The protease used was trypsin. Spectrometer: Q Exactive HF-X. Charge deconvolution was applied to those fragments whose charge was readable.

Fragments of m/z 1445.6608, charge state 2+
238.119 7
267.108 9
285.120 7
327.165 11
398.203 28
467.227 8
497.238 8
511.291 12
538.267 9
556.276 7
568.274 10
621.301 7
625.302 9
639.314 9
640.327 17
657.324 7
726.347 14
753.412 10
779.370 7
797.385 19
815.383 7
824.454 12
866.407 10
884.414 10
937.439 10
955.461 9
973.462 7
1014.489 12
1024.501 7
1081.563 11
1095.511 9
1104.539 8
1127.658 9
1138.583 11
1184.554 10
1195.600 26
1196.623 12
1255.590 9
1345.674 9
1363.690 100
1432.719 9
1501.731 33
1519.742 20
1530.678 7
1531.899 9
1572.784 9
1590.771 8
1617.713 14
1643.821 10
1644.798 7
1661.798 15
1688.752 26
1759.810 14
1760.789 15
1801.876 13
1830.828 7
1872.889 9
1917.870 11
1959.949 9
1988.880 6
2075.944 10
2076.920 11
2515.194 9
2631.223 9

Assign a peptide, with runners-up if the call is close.
STAPSAAASASASAAASS[Phospho]PAGGGAEALELLEH (confident, 99%)

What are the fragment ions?
267.108 y2-18 | 285.120 y2 | 327.165 internal APSA | 398.203 y3 | 497.238 b6-18 | 511.291 y4 | 568.274 b7-18 | 639.314 b8-18 | 640.327 y5 | 657.324 b8 | 726.347 b9-18 | 753.412 y6 | 797.385 b10-18 | 815.383 b10 | 824.454 y7 | 884.414 b11-18 | 955.461 b12-18 | 973.462 b12 | 1081.563 y10 | 1138.583 y11 | 1184.554 b15-18 | 1195.600 y12 | 1255.590 b16-18 | 1345.674 y14-18 | 1363.690 y14 | 1432.719 y15-98 | 1519.742 y16-98 | 1530.678 y15 | 1590.771 y17-98 | 1617.713 y16 | 1661.798 y18-98 | 1688.752 y17 | 1759.810 y18 | 1830.828 y19 | 1917.870 y20 | 1988.880 y21 | 2075.944 y22 | 2631.223 y29

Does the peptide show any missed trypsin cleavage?
No.

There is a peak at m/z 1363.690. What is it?
m/z 1363.690: y14, the last 14 residues (PAGGGAEALELLEH), charge 1+.